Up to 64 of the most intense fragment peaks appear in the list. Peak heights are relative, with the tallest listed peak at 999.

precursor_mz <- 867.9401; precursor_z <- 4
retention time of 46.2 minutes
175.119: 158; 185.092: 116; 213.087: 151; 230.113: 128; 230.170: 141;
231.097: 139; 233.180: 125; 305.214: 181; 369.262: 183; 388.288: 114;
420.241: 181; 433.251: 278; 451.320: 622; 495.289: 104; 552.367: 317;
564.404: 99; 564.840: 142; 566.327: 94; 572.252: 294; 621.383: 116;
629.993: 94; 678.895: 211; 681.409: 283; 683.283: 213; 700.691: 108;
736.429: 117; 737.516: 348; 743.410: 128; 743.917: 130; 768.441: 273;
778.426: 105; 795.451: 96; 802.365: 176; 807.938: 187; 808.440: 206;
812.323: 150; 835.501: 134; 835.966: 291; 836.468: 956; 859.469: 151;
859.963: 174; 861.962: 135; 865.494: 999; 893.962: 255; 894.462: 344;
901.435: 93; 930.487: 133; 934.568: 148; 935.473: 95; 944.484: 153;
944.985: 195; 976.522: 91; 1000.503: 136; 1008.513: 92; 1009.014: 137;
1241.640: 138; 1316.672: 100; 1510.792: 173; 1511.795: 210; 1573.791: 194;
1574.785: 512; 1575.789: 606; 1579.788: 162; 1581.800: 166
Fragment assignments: 305.214: whole tag; 369.262: b1^2; 433.251: y5^2; 451.320: y1; 552.367: y2; 564.840: b4^2; 621.383: b5^2; 678.895: b6^2; 681.409: y3; 737.516: b1; 743.410: b7^2; 743.917: b7^2 isotope; 768.441: y4; 807.938: b8^2; 808.440: b8^2 isotope; 865.494: y5; 893.962: b10^2; 894.462: b10^2 isotope; 935.473: b11-18^2; 944.484: b11^2; 944.985: b11^2 isotope; 976.522: y6-17; 1008.513: b12^2; 1009.014: b12^2 isotope; 1581.800: y11
Assignment: [TMTpro]-K[TMTpro]PFM[Oxidation]LDEEGDTQTEETQPSETK[TMTpro]
Estimated probability: 99%
Elemental formula: C130[13C]21H241N29[15N]6O54S
Mass error: -3.5 ppm
Matched intensity: 45%
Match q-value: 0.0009
From protein: Eukaryotic translation initiation factor 2 subunit 2 (EIF2S2, P20042)
Position in protein: 21-42
Organism: Homo sapiens

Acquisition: Species of origin: Homo sapiens. Conditions of this sample: material: cells. Protein digestion was performed with trypsin. Fragmentation was carried out by HCD.